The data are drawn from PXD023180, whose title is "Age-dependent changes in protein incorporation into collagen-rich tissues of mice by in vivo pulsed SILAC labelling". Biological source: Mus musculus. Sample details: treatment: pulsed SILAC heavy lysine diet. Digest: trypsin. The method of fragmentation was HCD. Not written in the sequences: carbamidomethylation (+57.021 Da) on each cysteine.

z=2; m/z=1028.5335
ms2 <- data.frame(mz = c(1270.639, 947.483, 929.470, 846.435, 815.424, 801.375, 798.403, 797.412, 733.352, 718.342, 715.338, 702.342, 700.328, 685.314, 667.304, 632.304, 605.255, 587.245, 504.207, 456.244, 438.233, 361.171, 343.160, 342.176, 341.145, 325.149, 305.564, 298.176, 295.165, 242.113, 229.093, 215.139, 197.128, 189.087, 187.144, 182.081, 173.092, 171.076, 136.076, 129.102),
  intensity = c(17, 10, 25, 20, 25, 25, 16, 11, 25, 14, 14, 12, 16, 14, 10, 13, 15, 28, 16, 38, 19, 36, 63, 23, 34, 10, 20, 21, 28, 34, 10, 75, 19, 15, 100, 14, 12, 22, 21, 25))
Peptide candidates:
#1 STATINNIKPGADYTITLY (90%)
Calculated monoisotopic mass: 2055.0524 Da; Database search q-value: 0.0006; Protein: Fibronectin (Fn1, P11276); Position in protein: 1591-1609; Protein's organism: Mus musculus; Neutral mass: 2055.052 Da; Residues the ladder does not order: S1-T2, A3-T4, I5-N7, K9-T17
What each peak is: 182.081 (y1); 295.165 (y2); 189.087 (b2); 361.171 (b4); 702.342 (b7); 815.424 (b8); 171.076 (b2-H2O); 242.113 (b3-H2O); 343.160 (b4-H2O); 456.244 (b5-H2O); 685.314 (b7-NH3); 797.412 (b8-H2O); 798.403 (b8-NH3); 173.092 (int(TA)); 187.144 (int(TI-CO)); 197.128 (int(TI-H2O)); 215.139 (int(TI)); 229.093 (int(NN)); 341.145 (int(PGAD)); 342.176 (int(INN)); 504.207 (int(PGADY)); 605.255 (int(PGADYT)); 136.076 (imm Y)